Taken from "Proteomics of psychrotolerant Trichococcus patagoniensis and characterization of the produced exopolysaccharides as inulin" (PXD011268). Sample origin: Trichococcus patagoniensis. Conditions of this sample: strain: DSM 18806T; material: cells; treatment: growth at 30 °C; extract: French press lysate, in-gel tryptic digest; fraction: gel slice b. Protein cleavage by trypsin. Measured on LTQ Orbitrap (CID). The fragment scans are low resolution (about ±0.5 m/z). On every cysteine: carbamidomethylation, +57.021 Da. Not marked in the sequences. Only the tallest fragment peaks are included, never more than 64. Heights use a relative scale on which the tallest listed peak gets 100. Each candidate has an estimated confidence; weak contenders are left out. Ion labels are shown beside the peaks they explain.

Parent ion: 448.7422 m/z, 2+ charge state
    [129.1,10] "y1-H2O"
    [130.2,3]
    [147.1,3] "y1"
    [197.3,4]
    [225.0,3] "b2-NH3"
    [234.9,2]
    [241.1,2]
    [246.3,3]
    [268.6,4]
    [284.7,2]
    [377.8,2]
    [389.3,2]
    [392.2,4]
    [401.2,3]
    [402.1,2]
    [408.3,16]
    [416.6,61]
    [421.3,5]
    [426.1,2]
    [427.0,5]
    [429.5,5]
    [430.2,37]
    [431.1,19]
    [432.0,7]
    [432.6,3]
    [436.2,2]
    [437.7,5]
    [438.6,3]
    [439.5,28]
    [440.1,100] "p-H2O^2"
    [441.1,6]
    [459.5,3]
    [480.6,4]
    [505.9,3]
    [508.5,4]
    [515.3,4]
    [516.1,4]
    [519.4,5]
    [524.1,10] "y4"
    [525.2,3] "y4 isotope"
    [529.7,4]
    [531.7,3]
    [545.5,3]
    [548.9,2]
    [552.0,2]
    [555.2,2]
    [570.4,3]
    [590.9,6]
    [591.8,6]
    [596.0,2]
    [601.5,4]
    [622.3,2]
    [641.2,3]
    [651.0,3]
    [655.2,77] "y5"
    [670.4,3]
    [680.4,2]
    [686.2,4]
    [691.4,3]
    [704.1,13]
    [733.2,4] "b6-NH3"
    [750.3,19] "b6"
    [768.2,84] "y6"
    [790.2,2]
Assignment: KIMMM[+15.9949]VK [50%]; or KIMM[+15.9949]MVK [35%]; or KIM[+15.9949]MMVK [10%]
The fragments leave the site open.
Organism: Trichococcus patagoniensis; Precursor neutral mass: 895.470 Da